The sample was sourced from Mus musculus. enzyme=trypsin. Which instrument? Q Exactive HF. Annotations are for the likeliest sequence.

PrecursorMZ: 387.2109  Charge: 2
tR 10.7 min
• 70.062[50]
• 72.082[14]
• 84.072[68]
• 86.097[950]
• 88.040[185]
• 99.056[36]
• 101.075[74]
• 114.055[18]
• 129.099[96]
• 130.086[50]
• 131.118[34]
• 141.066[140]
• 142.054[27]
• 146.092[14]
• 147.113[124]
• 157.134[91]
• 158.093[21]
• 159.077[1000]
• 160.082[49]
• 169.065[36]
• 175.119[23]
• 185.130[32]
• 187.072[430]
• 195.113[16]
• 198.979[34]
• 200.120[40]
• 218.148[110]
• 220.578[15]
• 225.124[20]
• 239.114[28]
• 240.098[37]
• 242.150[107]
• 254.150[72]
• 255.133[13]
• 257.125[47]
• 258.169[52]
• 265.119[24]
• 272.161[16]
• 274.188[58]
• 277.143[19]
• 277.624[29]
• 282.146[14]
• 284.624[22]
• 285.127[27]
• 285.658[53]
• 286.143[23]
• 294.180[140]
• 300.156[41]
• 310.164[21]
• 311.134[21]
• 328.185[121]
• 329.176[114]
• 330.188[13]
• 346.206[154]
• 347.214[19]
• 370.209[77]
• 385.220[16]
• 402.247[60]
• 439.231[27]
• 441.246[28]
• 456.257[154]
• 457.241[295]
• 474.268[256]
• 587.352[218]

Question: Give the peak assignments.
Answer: 147.113 y1 | 218.148 y2 | 346.206 y3 | 474.268 y4 | 587.352 y5 | 294.180 y5(2+) | 187.072 b2 | 300.156 b3 | 130.086 y1-NH3 | 456.257 y4-H2O | 457.241 y4-NH3 | 282.146 b3-H2O | 88.040 a1 | 159.077 a2 | 272.161 a3 | 157.134 AL-CO internal | 185.130 AL internal | 242.150 LQ internal | 257.125 QQ internal | 370.209 LQQ internal | 441.246 ALQQ internal | 86.097 immonium L/I | 160.082 a2 M+1

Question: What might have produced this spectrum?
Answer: DALQQAK (fairly high, 95%)